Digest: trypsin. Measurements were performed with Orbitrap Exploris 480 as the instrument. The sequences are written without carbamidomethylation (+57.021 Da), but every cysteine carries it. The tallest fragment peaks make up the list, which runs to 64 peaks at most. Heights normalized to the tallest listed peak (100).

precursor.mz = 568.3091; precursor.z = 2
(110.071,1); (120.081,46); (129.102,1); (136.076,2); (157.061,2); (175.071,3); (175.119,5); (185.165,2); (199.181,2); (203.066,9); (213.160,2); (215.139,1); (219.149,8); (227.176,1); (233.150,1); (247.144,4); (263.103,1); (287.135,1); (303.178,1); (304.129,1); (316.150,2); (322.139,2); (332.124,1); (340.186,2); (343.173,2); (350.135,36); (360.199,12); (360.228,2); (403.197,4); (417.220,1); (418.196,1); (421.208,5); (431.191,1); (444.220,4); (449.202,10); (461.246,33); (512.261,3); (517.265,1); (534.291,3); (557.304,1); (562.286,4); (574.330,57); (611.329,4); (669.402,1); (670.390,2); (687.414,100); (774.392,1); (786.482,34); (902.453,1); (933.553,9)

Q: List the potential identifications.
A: SDFVLITGGAR - almost certain

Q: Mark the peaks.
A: 175.119 y1; 303.178 y3; 360.199 y4; 461.246 y5; 574.330 y6; 687.414 y7; 786.482 y8; 933.553 y9; 203.066 b2; 350.135 b3; 449.202 b4; 562.286 b5; 343.173 y4-NH3; 444.220 y5-NH3; 557.304 y6-NH3; 669.402 y7-H2O; 670.390 y7-NH3; 332.124 b3-H2O; 431.191 b4-H2O; 175.071 a2; 322.139 a3; 421.208 a4; 534.291 a5; 185.165 internal VL-CO; 199.181 internal LI-CO; 213.160 internal VL; 215.139 internal IT; 219.149 internal FV-CO; 227.176 internal LI; 247.144 internal FV; 263.103 internal DF; 287.135 internal TGGA; 360.228 internal FVL; 120.081 imm. F

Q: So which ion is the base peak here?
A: Ion: y7. m/z: 687.414. Corresponds to the last 7 residues (LITGGAR), charge 1+.